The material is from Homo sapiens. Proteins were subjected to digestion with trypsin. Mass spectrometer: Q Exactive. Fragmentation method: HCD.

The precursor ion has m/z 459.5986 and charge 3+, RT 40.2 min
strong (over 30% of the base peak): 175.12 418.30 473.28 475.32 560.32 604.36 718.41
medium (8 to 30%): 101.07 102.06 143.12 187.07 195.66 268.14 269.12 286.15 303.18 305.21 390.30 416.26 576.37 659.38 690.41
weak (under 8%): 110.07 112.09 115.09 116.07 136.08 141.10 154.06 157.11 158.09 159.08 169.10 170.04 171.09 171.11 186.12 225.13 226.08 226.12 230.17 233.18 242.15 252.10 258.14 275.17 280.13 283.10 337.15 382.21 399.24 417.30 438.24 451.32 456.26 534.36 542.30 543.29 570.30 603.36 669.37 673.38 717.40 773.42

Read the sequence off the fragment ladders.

Converting the precursor at m/z 459.5986 (3+) to neutral mass gives 1375.774 Da.

y series from the C-terminal end, starting value H2O + H+ (19.018):
y1 175.12: +156.10 = R
y2 303.18: +128.06 = Q
y3 416.26: +113.08 = L/I
y4 473.28: +57.02 = G
y5 560.32: +87.04 = S
y6 659.38: +99.06 = V
y7 773.42: +114.04 = N
The whole peptide (MH+) lies 603.36 above the last y ion, matching possibly L/I + W, after taking off the terminal +304.21 (order not shown)

Reading from the N-terminal end, the b series starts at a proton (1.007):
b1 418.30: +417.29 = L/I with the terminal +304.21
b2 475.32: +57.02 = G
b3 604.36: +129.04 = E
b4 718.41: +114.05 = N

Peptide match (tmtpro)-IGENVSGLQR; calc. mass 1375.774 Da. Caveat: nothing in these steps tells L from I.

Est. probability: 99%
Marked peaks: immonium Q = 101.07, immonium E = 102.06, immonium R-NH3 = 112.09, internal GL-CO = 143.12, y1-H2O+ = 157.11, y1-NH3+ = 158.09, internal GE-CO = 159.08, internal GL = 171.11, y1+ = 175.12, internal GE = 187.07, internal LQ = 242.15, internal SGL = 258.14, y2-NH3+ = 286.15, y2+ = 303.18, whole tag = 305.21, a1+ = 390.30, y3-NH3+ = 399.24, y3+ = 416.26, b1+ = 418.30, y4-NH3+ = 456.26, y4+ = 473.28, b2+ = 475.32, y5-H2O+ = 542.30, y5-NH3+ = 543.29, y5+ = 560.32, a3+ = 576.37, b3+ = 604.36, y6+ = 659.38, a4+ = 690.41, b4+ = 718.41, y7+ = 773.42